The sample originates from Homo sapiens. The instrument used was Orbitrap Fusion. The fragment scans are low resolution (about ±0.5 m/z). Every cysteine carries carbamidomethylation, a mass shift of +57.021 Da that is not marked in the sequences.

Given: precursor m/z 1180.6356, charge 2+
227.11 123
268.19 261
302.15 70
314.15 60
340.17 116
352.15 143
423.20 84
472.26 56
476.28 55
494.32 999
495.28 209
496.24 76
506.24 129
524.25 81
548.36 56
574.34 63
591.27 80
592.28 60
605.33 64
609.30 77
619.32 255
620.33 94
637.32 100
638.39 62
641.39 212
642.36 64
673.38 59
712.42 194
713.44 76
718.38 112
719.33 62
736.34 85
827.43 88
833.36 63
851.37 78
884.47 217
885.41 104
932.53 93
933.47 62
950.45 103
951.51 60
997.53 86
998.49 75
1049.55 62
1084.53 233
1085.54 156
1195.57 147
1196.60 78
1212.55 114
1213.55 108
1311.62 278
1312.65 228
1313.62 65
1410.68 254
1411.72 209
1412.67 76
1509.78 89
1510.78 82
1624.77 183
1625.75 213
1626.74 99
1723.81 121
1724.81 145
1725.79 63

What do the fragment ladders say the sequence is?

Precursor record: m/z 1180.6356 | charge 2+ | neutral mass 2359.257 Da.

Start at 19.018 (water plus a proton) and follow the y series from the C-terminus:
y? 268.19: +249.17 = a gap that this step does not resolve
y? 494.32: +226.13 = perhaps E + P, or L/I + L/I (order unknown)
y? 641.39: +147.07 = F
y? 712.42: +71.03 = A
y? 827.43: +115.01 = D
y? 884.47: +57.04 = G
y? 997.53: +113.06 = L/I
y? 1084.53: +87.00 = S
y? 1212.55: +128.02 = K/Q
y? 1311.62: +99.07 = V
y? 1410.68: +99.06 = V
y? 1509.78: +99.10 = V
y? 1624.77: +114.99 = D
y? 1723.81: +99.04 = V
The last y ion falls 636.45 short of MH+, which corresponds to a gap that this step does not resolve

b ions in order from the N-terminus, measured from a proton (1.007):
b? 352.15: +351.14 = a gap that this step does not resolve
b? 423.20: +71.05 = A
b? 524.25: +101.05 = T
b? 637.32: +113.07 = L/I
b? 736.34: +99.02 = V
b? 851.37: +115.03 = D
b? 950.45: +99.08 = V
b? 1049.55: +99.10 = V

These singly charged ions give only part of the sequence: {351.14}ATLVDVVV(K/Q)SLGDAF{226.13}{249.17}. L stands for leucine or isoleucine, which have the same mass.

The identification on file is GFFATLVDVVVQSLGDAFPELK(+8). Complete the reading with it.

GFF weighs 351.158, for the gap of 351.14.
PE weighs 226.095, for the gap of 226.13.
LK(+8) weighs 249.193, for the gap of 249.17.
Total: 2359.255 Da calculated, 2359.257 Da from the precursor.

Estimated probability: 0.99
Peak identities: y2 (268.19), b3 (352.15), b4 (423.20), y4-H2O (476.28), y4 (494.32), y4 M+1 (495.28), b5-H2O (506.24), b5 (524.25), a6 (609.30), b6-H2O (619.32), b6-H2O M+1 (620.33), b6 (637.32), y5 (641.39), y5 M+1 (642.36), y6 (712.42), y6 M+1 (713.44), b7-H2O (718.38), b7 (736.34), y7 (827.43), b8-H2O (833.36), b8 (851.37), y8 (884.47), y8 M+1 (885.41), b9-H2O (932.53), b9 (950.45), b9 M+1 (951.51), y9 (997.53), b10 (1049.55), y10 (1084.53), y10 M+1 (1085.54), y11-NH3 (1195.57), y11-NH3 M+1 (1196.60), y11 (1212.55), y11 M+1 (1213.55), y12 (1311.62), y12 M+1 (1312.65), y13 (1410.68), y13 M+1 (1411.72), y14 (1509.78), y14 M+1 (1510.78), y15 (1624.77), y15 M+1 (1625.75), y16 (1723.81), y16 M+1 (1724.81)